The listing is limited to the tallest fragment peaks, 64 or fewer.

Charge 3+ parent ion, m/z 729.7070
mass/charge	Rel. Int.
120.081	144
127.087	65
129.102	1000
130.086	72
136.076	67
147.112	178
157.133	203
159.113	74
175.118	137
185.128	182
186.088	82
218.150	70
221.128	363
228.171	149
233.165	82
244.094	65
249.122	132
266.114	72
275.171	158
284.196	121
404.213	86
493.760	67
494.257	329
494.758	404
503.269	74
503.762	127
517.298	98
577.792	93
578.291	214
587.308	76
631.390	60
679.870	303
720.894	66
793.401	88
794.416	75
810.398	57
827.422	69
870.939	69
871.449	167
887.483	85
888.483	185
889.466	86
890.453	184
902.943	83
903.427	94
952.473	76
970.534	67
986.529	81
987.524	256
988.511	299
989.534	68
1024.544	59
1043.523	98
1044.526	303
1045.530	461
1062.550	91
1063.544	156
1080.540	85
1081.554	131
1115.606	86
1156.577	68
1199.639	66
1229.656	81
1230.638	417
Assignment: AIVVSVDDGVRPNSNM(ox)ADLAK (confidence 0.90)
Modified residues: oxidation on M16 | Elemental formula: C91H155N27O33S | Mass error: -0.4 ppm | Explained intensity: 20% | Observed mass: 2186.099 Da
Identified fragments: 129.102 (y_1-H2O), 157.133 (a_2), 185.128 (b_2), 147.112 (y_1), 284.196 (b_3), 517.298 (y_5), 130.086 (y_1-NH3), 218.150 (y_2)
Likely co-fragmented peptide: VKDQVQEILEGAK, charge 2, m/z 728.90; its peaks: 228.171 (b_2), 275.171 (y_3), 404.213 (y_4), 827.422 (b_7), 887.483 (y_8)

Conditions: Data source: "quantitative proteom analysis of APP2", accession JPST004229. Material from Arabidopsis thaliana was analysed. Enzyme used for proteolysis: trypsin. Spectra were recorded on Orbitrap Exploris 480 using HCD fragmentation.